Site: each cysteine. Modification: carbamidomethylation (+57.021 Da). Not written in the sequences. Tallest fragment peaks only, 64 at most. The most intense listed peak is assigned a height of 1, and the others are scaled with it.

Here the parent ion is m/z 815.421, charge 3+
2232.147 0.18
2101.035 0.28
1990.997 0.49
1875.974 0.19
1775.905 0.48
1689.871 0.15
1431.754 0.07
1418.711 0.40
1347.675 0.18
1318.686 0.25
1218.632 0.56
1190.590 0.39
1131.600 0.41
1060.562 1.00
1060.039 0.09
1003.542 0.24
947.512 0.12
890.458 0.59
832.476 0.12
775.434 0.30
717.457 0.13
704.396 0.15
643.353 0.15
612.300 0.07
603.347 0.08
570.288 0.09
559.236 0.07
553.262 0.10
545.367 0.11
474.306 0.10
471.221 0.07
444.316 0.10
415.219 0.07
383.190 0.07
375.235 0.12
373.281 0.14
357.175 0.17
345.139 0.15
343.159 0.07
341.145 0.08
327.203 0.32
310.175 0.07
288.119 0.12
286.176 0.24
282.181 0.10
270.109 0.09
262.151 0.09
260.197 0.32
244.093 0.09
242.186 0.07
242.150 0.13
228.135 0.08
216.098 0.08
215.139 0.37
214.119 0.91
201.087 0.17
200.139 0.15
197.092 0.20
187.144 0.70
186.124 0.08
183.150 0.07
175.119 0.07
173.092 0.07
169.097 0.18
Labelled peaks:
- y2, 260.197
- y3, 373.281
- y3^2+, 187.144
- y4, 444.316
- y5, 545.367
- y7, 717.457
- y8, 832.476
- y9, 947.512
- y11, 1190.590
- y12, 1318.686
- y17, 1775.905
- b2, 214.119
- b3, 327.203
- b5, 570.288
- y2-H2O, 242.186
- y20-NH3, 2101.035
- b2-NH3, 197.092
- b3-NH3, 310.175
- b5-NH3, 553.262
- a2, 186.124
- internal-SGA, 216.098
- internal-DTA-H2O, 270.109
- internal-TAI, 286.176
- internal-DTA, 288.119
- internal-QDV, 343.159
- internal-SGAE, 345.139
- internal-LQD, 357.175
- internal-NLQD, 471.221
Putative peptide: VNLQDVSGAEIKNEDDTATAILK 0.99
PTMs: none
Backbone bonds with an ion: 13 of 22
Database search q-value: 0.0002
Protein: Cell division control protein 48 (BJF96_g9658, A0A2J8CQ02)

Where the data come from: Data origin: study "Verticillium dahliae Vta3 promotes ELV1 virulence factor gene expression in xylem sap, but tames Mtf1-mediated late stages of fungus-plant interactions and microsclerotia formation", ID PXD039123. Organism: Verticillium dahliae JR2. Conditions of this sample: strain: JR2; material: mycelium; medium: potato dextrose medium; time: 5 days growth; extract: GFP-Trap pull-down eluate. Protein digestion was performed with trypsin. Acquisition was done on Q Exactive HF. Processing: isotope clusters collapsed and converted to charge 1; other peaks left as measured.